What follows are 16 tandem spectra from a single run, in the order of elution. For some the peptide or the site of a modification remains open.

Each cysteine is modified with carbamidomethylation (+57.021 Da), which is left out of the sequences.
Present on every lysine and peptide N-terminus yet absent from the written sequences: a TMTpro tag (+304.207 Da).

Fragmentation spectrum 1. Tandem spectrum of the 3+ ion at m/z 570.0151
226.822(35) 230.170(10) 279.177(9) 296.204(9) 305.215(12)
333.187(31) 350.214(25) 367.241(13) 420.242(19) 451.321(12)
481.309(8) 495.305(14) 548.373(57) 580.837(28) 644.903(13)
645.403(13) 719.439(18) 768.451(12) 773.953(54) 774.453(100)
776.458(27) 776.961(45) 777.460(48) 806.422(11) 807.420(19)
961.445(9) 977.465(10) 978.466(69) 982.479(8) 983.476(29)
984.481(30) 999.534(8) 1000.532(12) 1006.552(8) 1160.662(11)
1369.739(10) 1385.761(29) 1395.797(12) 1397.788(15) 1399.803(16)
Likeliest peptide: DKHGNPK
Assignment confidence: secure
Elemental formula: C57[13C]21H129N15[15N]6O20 | Monoisotopic mass: 1707.0249 Da | Precursor error: -0.9 ppm | Backbone bonds with an ion: 4 of 6 | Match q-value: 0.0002 | From protein: Electron transfer flavoprotein-ubiquinone oxidoreductase (etf-QO, Q6MPB3) | Precursor neutral mass: 1707.023 Da | Order not shown by the fragments: K2-H3, G4-N5
Assignments: 305.215 [cleaved tag] | 420.242 [b1] | 451.321 [y1] | 495.305 [b3++] | 548.373 [y2] | 580.837 [b5++] | 644.903 [y6++] | 645.403 [y6++ isotope] | 719.439 [y4] | 1160.662 [b5]

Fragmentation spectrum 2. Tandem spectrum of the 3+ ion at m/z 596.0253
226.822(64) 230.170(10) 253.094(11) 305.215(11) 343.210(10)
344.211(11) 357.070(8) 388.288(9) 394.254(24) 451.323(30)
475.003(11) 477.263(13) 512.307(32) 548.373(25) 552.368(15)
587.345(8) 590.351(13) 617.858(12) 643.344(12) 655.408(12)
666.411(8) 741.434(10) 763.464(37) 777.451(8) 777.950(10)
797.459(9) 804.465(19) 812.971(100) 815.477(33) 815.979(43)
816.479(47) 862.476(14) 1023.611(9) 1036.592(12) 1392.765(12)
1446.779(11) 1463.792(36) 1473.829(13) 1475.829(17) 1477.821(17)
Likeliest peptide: GDKNPNTK
Assignment confidence: secure
Elemental formula: C59[13C]21H135N15[15N]6O23 | Monoisotopic mass: 1785.0566 Da | Precursor error: -1.4 ppm | Backbone bonds with an ion: 5 of 7 | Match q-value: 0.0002 | From protein: NADH dehydrogenase I chain G (nuoG, Q6MIR8) | Precursor neutral mass: 1785.054 Da | Order not shown by the fragments: G1-D2, K3-N4
Assignments: 305.215 [cleaved tag] | 451.323 [y1] | 477.263 [b2] | 512.307 [b4++] | 552.368 [y2] | 590.351 [prec-NH3+++] | 617.858 [b6++] | 655.408 [y6++] | 666.411 [y3] | 763.464 [y4] | 1023.611 [b4]

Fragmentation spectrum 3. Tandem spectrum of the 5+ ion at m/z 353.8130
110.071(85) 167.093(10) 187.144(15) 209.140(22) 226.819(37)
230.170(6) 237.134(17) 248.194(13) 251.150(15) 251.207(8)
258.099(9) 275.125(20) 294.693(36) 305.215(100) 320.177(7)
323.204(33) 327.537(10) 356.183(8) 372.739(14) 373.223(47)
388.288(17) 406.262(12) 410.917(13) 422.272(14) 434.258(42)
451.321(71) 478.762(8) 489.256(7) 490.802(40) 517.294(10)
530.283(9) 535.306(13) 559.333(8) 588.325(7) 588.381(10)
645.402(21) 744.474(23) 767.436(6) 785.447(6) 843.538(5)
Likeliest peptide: ETLHHVVGHK
Assignment confidence: secure
Elemental formula: C67[13C]14H131N19[15N]4O20 | Monoisotopic mass: 1764.0292 Da | Precursor error: -0.3 ppm | Backbone bonds with an ion: 9 of 9 | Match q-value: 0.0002 | From protein: Sugar fermentation stimulation protein homolog (sfsA, P61662) | Precursor neutral mass: 1764.029 Da | Order not shown by the fragments: none
Assignments: 110.071 [H immonium] | 209.140 [int HV-CO] | 237.134 [int HV] | 251.150 [int LH] | 275.125 [int HH] | 294.693 [y2++] | 305.215 [cleaved tag] | 323.204 [y3++] | 327.537 [y6+++] | 372.739 [y4++] | 373.223 [y7+++] | 406.262 [a1] | 410.917 [y8+++] | 422.272 [y5++] | 434.258 [b1] | 451.321 [y1] | 489.256 [int TLHH] | 490.802 [y6++] | 517.294 [b2-H2O] | 535.306 [b2] | 559.333 [y7++] | 588.381 [y2] | 645.402 [y3] | 744.474 [y4] | 767.436 [b4-H2O] | 785.447 [b4] | 843.538 [y5]

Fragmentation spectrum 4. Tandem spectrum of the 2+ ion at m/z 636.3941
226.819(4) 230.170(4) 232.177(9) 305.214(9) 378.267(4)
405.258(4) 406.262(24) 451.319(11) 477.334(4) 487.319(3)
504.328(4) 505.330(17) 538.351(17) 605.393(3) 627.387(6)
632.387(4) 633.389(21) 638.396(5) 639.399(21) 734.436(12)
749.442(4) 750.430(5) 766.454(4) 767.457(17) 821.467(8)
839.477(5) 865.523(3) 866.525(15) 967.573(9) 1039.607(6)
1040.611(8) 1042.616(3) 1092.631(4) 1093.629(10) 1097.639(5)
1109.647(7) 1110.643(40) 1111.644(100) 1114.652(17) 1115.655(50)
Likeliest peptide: TVASASK
Assignment confidence: probable
Elemental formula: C43[13C]14H100N10[15N]4O17 | Monoisotopic mass: 1270.7742 Da | Precursor error: -0.4 ppm | Backbone bonds with an ion: 4 of 6 | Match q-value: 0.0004 | From protein: DUF4423 domain-containing protein (AZI86_12555, A0A150WJA1) | Precursor neutral mass: 1270.774 Da | Order not shown by the fragments: A3-A5
Assignments: 305.214 [cleaved tag] | 378.267 [a1] | 406.262 [b1] | 451.319 [y1] | 477.334 [a2] | 487.319 [b2-H2O] | 505.330 [b2] | 538.351 [y2] | 627.387 [prec-H2O++] | 734.436 [b5] | 749.442 [y5-H2O] | 750.430 [y5-NH3] | 767.457 [y5] | 821.467 [b6] | 866.525 [y6]

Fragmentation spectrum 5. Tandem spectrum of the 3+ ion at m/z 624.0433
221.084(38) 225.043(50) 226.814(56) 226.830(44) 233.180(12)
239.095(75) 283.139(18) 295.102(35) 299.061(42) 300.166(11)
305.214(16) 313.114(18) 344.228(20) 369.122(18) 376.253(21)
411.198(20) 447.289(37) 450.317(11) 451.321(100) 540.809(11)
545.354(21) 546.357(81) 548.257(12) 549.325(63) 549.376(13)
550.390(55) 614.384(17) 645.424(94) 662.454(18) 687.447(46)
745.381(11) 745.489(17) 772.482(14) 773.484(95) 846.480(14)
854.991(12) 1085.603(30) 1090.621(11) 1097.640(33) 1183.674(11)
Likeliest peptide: AAVVQPGQQHVK
Assignment confidence: secure
Elemental formula: C71[13C]14H142N20[15N]4O22 | Monoisotopic mass: 1869.1082 Da | Precursor error: -0.0 ppm | Backbone bonds with an ion: 8 of 11 | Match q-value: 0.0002 | From protein: L-glutamate gamma-semialdehyde dehydrogenase (putA, Q6MNK1) | Precursor neutral mass: 1869.108 Da | Order not shown by the fragments: P6-Q9
Assignments: 283.139 [int QPG] | 305.214 [cleaved tag] | 344.228 [y3++] | 376.253 [b1] | 411.198 [int QPGQ] | 447.289 [b2] | 451.321 [y1] | 540.809 [y7-NH3++] | 546.357 [b3] | 548.257 [int PGQQH] | 549.325 [y7++] | 550.390 [y2] | 645.424 [b4] | 687.447 [y3] | 745.489 [a5] | 773.484 [b5] | 1097.640 [y7] | 1183.674 [b9]

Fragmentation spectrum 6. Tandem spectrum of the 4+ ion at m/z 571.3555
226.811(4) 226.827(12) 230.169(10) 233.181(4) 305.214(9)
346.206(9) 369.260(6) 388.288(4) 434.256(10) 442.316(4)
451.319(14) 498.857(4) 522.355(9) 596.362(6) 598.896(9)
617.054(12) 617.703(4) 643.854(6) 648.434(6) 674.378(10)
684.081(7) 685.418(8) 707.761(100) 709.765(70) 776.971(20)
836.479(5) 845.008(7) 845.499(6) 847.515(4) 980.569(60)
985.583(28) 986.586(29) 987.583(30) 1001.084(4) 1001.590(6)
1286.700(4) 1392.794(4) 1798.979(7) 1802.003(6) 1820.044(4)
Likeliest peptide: ETRPQAVAELKK
Assignment confidence: secure
Elemental formula: C83[13C]21H179N21[15N]6O28 | Monoisotopic mass: 2281.3940 Da | Precursor error: -0.5 ppm | Backbone bonds with an ion: 7 of 11 | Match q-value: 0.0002 | From protein: Tetratricopeptide repeat protein (Bd0043, Q6MRN2) | Precursor neutral mass: 2281.393 Da | Order not shown by the fragments: T2-R3, P4-A6, A8-E9
Assignments: 305.214 [cleaved tag] | 346.206 [b3++] | 434.256 [b1] | 442.316 [y2++] | 451.319 [y1] | 498.857 [y3++] | 598.896 [y5++] | 617.054 [y11+++] | 643.854 [b9++] | 648.434 [y6++] | 674.378 [b3-NH3] | 1286.700 [b9]

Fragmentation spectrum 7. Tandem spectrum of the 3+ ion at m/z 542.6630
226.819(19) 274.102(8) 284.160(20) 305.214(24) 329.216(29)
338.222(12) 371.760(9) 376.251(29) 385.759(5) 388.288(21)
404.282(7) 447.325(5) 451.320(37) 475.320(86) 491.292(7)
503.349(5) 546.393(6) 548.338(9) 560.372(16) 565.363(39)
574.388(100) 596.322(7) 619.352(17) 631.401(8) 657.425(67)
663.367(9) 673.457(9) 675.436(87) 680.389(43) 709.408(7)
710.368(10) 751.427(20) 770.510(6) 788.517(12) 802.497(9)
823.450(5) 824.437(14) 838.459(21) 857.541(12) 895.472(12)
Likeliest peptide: AVVTLSADNK
Assignment confidence: secure
Elemental formula: C59[13C]14H126N14[15N]4O22 | Monoisotopic mass: 1624.9645 Da | Precursor error: +1.6 ppm | Backbone bonds with an ion: 9 of 9 | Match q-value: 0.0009 | From protein: Thiol peroxidase (tpx, Q6MQY7) | Precursor neutral mass: 1624.967 Da | Order not shown by the fragments: none
Assignments: 274.102 [int SAD] | 305.214 [cleaved tag] | 376.251 [b1] | 447.325 [a2] | 451.320 [y1] | 475.320 [b2] | 546.393 [a3] | 548.338 [y2-NH3] | 565.363 [y2] | 574.388 [b3] | 657.425 [b4-H2O] | 663.367 [y3-NH3] | 675.436 [b4] | 680.389 [y3] | 751.427 [y4] | 770.510 [b5-H2O] | 788.517 [b5] | 838.459 [y5] | 857.541 [b6-H2O]
Further peaks fit a co-eluting peptide: VVGLEINANHVR, charge 3, m/z 542.32; its peaks: 503.349 [b2] | 560.372 [b3] | 596.322 [y5] | 673.457 [b4] | 710.368 [y6] | 802.497 [b5] | 823.450 [y7]

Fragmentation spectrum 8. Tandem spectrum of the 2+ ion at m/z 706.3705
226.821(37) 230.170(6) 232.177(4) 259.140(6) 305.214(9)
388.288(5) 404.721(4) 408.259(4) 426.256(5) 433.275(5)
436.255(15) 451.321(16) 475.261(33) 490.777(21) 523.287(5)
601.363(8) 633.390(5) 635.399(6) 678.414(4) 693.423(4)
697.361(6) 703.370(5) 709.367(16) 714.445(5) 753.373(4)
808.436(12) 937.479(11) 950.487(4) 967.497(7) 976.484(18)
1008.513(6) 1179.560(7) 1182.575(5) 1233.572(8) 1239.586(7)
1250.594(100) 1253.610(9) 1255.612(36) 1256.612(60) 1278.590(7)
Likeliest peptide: MSWVEAQTR
Assignment confidence: secure
Elemental formula: C55[13C]7H99N15[15N]2O18S | Monoisotopic mass: 1410.7250 Da | Precursor error: +1.0 ppm | Backbone bonds with an ion: 6 of 8 | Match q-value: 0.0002 | From protein: histidine kinase (Bd3126, Q6MIM8) | Precursor neutral mass: 1410.726 Da | Order not shown by the fragments: Q7-R9
Assignments: 259.140 [y2-NH3] | 305.214 [cleaved tag] | 408.259 [a1] | 436.255 [b1] | 475.261 [y4] | 523.287 [b2] | 697.361 [prec-H2O++] | 703.370 [y6] | 709.367 [b3] | 808.436 [b4] | 937.479 [b5] | 976.484 [y8] | 1008.513 [b6]

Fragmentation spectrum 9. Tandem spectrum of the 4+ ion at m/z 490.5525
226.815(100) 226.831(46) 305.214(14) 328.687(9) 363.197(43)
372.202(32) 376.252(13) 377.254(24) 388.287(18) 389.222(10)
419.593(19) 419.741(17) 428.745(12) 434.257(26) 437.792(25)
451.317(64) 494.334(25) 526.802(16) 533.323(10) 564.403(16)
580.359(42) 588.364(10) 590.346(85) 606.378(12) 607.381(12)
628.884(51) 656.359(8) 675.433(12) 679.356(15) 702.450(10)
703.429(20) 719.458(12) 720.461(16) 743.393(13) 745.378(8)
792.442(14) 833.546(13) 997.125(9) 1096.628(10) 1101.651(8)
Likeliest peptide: EVGIPGDLGKPIR
Assignment confidence: secure
Elemental formula: C76[13C]14H153N19[15N]4O24 | Monoisotopic mass: 1958.1810 Da | Precursor error: -0.0 ppm | Backbone bonds with an ion: 7 of 12 | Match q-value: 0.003 | From protein: Transcriptional regulator (Bd3830, Q6MGU1) | Precursor neutral mass: 1958.181 Da | Order not shown by the fragments: G6-D7, G9-R13
Assignments: 305.214 [cleaved tag] | 419.593 [y9+++] | 434.257 [b1] | 437.792 [y5++] | 494.334 [y6++] | 533.323 [b2] | 580.359 [y8++] | 590.346 [b3] | 628.884 [y9++] | 675.433 [a4] | 703.429 [b4]

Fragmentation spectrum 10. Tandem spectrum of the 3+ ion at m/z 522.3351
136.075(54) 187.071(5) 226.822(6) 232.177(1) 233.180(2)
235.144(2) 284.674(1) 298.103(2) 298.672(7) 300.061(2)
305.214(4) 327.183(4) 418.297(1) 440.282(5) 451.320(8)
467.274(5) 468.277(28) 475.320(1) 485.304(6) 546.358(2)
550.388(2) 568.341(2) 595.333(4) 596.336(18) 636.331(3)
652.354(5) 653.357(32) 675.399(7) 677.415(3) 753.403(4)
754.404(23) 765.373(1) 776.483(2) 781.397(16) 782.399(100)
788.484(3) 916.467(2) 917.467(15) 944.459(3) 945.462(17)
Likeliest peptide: AVAEIVQVK
Assignment confidence: probable
Elemental formula: C59[13C]14H127N13[15N]4O19 | Monoisotopic mass: 1563.9845 Da | Precursor error: -0.7 ppm | Backbone bonds with an ion: 6 of 8 | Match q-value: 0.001 | From protein: DNA gyrase subunit A (gyrA, Q6MRR7) | Precursor neutral mass: 1563.983 Da | Order not shown by the fragments: A1-V2, V6-Q7
Assignments: 305.214 [cleaved tag] | 451.320 [y1] | 475.320 [b2] | 546.358 [b3] | 550.388 [y2] | 675.399 [b4] | 788.484 [b5]

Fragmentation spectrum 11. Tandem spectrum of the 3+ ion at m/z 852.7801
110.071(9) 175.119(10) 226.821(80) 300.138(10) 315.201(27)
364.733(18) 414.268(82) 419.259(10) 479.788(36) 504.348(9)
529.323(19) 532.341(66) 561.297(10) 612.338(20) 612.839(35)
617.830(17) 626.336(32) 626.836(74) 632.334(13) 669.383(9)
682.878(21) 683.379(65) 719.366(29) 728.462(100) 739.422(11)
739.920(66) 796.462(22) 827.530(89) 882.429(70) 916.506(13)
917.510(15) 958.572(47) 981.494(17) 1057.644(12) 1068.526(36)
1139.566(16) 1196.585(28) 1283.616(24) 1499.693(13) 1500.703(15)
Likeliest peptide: NIPVVMVSESGASVYSASEVAR
Assignment confidence: secure
Elemental formula: C104[13C]7H183N27[15N]2O37S | Monoisotopic mass: 2555.3226 Da | Precursor error: -1.6 ppm | Backbone bonds with an ion: 16 of 21 | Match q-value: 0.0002 | From protein: S1 motif domain-containing protein (Bd0954, Q6MPA5) | Precursor neutral mass: 2555.318 Da | Order not shown by the fragments: P3-V4, S8-E9, S18-A21
Assignments: 175.119 [y1] | 419.259 [b1] | 504.348 [a2] | 532.341 [b2] | 561.297 [y5] | 632.334 [y6] | 719.366 [y7] | 728.462 [b4] | 827.530 [b5] | 882.429 [y8] | 958.572 [b6] | 981.494 [y9] | 1057.644 [b7] | 1068.526 [y10] | 1139.566 [y11] | 1196.585 [y12] | 1283.616 [y13] | 1499.693 [y15] | 1500.703 [y15 isotope]

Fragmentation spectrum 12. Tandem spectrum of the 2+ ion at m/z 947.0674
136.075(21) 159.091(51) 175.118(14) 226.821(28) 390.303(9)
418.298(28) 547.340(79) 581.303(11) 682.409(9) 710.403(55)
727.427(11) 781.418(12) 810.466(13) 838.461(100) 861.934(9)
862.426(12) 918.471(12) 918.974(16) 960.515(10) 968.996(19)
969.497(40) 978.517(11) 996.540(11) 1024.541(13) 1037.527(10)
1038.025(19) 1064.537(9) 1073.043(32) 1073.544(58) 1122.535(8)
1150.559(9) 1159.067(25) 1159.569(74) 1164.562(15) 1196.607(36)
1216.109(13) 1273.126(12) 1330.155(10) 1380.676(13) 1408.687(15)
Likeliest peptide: LNEGLEVAAAGLK
Assignment confidence: uncertain
Precursor neutral mass: 1892.120 Da
Assignments: 390.303 [a1] | 418.298 [b1] | 960.515 [b6]
Further peaks fit a co-eluting peptide: LEYQWTNNIGDAHTIGTRPDNGMLSLGVSYR, charge 4, m/z 946.48; its peaks: 175.118 [y1] | 547.340 [b2] | 581.303 [y5] | 710.403 [b3] | 781.418 [y7] | 838.461 [b4] | 1024.541 [b5] | 1196.607 [y11] | 1408.687 [y13]

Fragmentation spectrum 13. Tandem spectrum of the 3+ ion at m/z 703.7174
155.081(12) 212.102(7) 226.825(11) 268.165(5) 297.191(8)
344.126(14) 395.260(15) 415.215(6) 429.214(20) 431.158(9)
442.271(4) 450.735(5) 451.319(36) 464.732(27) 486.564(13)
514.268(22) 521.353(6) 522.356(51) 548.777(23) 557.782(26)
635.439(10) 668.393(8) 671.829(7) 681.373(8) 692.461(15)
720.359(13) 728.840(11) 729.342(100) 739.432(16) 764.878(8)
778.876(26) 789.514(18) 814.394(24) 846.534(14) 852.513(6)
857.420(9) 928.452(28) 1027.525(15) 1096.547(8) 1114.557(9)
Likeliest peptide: VTYALNFTDVDDK
Assignment confidence: probable
Elemental formula: C83[13C]14H151N17[15N]4O30 | Monoisotopic mass: 2108.1287 Da | Precursor error: +0.8 ppm | Backbone bonds with an ion: 5 of 12 | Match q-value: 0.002 | From protein: Cysteine--tRNA ligase (cysS, Q6MKR7) | Precursor neutral mass: 2108.130 Da | Order not shown by the fragments: V1-Y3, N6-V10
Assignments: 451.319 [y1] | 668.393 [b3] | 681.373 [y3] | 739.432 [b4] | 852.513 [b5]
Further peaks fit a co-eluting peptide: HYDHAVSPMDVALDIGPGLAK, charge 4, m/z 704.38; its peaks: 522.356 [y2] | 635.439 [y3] | 692.461 [y4] | 720.359 [b3] | 789.514 [y5] | 846.534 [y6] | 857.420 [b4] | 928.452 [b5] | 1027.525 [b6] | 1114.557 [b7]

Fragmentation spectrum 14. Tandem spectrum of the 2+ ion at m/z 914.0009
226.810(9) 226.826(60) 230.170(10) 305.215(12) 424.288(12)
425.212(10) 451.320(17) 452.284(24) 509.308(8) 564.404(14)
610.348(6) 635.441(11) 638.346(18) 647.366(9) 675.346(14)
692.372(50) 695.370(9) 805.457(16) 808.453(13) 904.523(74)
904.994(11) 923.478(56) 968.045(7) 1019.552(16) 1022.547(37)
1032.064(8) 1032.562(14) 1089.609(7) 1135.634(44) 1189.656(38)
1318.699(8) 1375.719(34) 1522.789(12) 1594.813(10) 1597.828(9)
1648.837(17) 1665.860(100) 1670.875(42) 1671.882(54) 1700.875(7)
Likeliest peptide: FGEGLDVIPAVSYR
Assignment confidence: secure
Elemental formula: C78[13C]7H132N18[15N]2O24 | Monoisotopic mass: 1825.9899 Da | Precursor error: -1.4 ppm | Backbone bonds with an ion: 9 of 13 | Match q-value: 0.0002 | From protein: Organic solvent tolerance protein (ostA, Q6MLA3) | Precursor neutral mass: 1825.987 Da | Order not shown by the fragments: P9-V11, S12-R14
Assignments: 305.215 [cleaved tag] | 424.288 [a1] | 425.212 [y3] | 452.284 [b1] | 509.308 [b2] | 610.348 [a3] | 638.346 [b3] | 675.346 [y6-NH3] | 692.372 [y6] | 695.370 [b4] | 805.457 [y7] | 808.453 [b5] | 904.523 [y8] | 904.994 [prec-H2O++] | 923.478 [b6] | 1019.552 [y9] | 1022.547 [b7] | 1135.634 [b8] | 1189.656 [y11] | 1318.699 [y12] | 1375.719 [y13]

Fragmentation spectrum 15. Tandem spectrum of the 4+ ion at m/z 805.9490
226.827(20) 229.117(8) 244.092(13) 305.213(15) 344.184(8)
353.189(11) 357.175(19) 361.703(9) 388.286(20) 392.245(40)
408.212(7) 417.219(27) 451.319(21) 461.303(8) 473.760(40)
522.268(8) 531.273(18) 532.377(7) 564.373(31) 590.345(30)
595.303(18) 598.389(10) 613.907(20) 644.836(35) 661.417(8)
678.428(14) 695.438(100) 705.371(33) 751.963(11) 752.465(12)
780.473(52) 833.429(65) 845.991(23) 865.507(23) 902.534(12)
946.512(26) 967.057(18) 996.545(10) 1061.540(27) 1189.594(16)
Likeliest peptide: SPTDQLDQVELMGFEVKPFK
Assignment confidence: secure
Elemental formula: C128[13C]21H237N27[15N]6O42S | Monoisotopic mass: 3219.7671 Da | Precursor error: -0.1 ppm | Backbone bonds with an ion: 18 of 19 | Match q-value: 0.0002 | From protein: TIGR04552 family protein (Bd1843, Q6MM05) | Precursor neutral mass: 3219.767 Da | Order not shown by the fragments: P2-T3
Assignments: 229.117 [int LD] | 244.092 [int DQ] | 305.213 [cleaved tag] | 357.175 [int DQL] | 392.245 [b1] | 451.319 [y1] | 461.303 [a2] | 532.377 [int VK] | 564.373 [y4++] | 590.345 [b3] | 598.389 [y2] | 613.907 [y5++] | 661.417 [int EVK] | 678.428 [y6++] | 695.438 [y3] | 705.371 [b4] | 751.963 [y7++] | 752.465 [y7++ isotope] | 780.473 [y8++] | 833.429 [b5] | 845.991 [y9++] | 902.534 [y10++] | 946.512 [b6] | 967.057 [y11++] | 1061.540 [b7] | 1189.594 [b8]

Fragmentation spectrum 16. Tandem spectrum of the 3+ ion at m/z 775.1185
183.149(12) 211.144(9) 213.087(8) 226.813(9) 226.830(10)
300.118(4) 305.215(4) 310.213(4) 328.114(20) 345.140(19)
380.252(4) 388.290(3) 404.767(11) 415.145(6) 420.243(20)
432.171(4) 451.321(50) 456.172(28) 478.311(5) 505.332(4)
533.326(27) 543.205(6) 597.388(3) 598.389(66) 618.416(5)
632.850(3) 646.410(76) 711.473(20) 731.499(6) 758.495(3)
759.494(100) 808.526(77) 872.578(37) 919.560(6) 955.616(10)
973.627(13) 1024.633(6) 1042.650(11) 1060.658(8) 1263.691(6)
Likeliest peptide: DILLITSPDDQPLFK
Assignment confidence: uncertain
Also possible: DILIITSPDDQPLFK - uncertain
Precursor neutral mass: 2322.334 Da
Assignments for the first candidate: 183.149 [int PL-CO] | 211.144 [int PL] | 213.087 [int PD] | 300.118 [int SPD] | 305.215 [cleaved tag] | 328.114 [int PDD] | 404.767 [y4++] | 415.145 [int SPDD] | 420.243 [b1] | 451.321 [y1] | 456.172 [int PDDQ] | 505.332 [a2] | 533.326 [b2] | 598.389 [y2] | 618.416 [a3] | 646.410 [b3] | 711.473 [y3] | 731.499 [a4] | 759.494 [b4] | 808.526 [y4] | 872.578 [b5] | 919.560 [y5-NH3] | 955.616 [b6-H2O] | 973.627 [b6] | 1042.650 [b7-H2O] | 1060.658 [b7] | 1263.691 [y8]

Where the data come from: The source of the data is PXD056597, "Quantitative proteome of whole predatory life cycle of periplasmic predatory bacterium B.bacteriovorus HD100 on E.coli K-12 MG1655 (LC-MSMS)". The sample originates from Bdellovibrio bacteriovorus HD100. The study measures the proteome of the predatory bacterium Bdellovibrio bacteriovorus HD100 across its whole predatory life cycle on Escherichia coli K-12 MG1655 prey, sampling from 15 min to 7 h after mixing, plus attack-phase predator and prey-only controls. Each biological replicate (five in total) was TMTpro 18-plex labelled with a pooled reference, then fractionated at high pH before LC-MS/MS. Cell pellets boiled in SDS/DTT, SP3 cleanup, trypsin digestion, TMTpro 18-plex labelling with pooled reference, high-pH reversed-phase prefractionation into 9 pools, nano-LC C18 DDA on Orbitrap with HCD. Recorded for this sample: strain: HD100 and K-12 MG1655; material: cell pellet; genotype: wild type; medium: Ca/HEPES buffer. The digestion used trypsin. The mass spectrometer was Orbitrap Fusion Lumos.